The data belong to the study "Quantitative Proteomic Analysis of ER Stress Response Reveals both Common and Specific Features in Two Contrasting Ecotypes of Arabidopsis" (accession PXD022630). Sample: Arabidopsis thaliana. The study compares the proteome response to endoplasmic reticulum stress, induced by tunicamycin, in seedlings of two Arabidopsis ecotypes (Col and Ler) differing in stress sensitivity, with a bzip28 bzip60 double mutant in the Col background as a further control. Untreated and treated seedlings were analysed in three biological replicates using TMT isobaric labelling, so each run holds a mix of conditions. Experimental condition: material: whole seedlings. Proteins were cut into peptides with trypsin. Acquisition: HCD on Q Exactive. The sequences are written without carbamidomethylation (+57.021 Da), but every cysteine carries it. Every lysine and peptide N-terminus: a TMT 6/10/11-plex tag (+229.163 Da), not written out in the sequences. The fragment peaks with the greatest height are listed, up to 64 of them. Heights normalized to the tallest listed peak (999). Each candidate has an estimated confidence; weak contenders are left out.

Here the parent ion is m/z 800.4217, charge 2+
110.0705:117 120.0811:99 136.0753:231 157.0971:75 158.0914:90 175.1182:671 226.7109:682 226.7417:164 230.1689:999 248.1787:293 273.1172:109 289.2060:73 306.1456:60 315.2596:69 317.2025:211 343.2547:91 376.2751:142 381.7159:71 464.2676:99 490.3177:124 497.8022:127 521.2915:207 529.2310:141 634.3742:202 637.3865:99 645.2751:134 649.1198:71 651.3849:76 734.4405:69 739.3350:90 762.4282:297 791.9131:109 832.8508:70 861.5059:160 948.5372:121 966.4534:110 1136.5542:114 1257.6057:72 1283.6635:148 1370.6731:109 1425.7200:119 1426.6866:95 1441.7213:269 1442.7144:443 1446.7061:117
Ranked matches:
  SFGLQVSAAGYDR, probable
Formula: C68[13C]4H111N18[15N]O22
Explained intensity: 54%
Cleavages seen: 8 of 12
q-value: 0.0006
Observed mass: 1598.829 Da
Fragment assignments:
imm. F	120.0811
imm. Y	136.0753
y1-NH3	158.0914
y1	175.1182
cleaved tag	230.1689
y2-NH3	273.1172
a1	289.2060
b1	317.2025
b2	464.2676
b3	521.2915
b4	634.3742
a5	734.4405
y7	739.3350
b5	762.4282
prec-NH3²⁺	791.9131
b6	861.5059
b7	948.5372
y9	966.4534
y11	1136.5542
y12	1283.6635
b12	1425.7200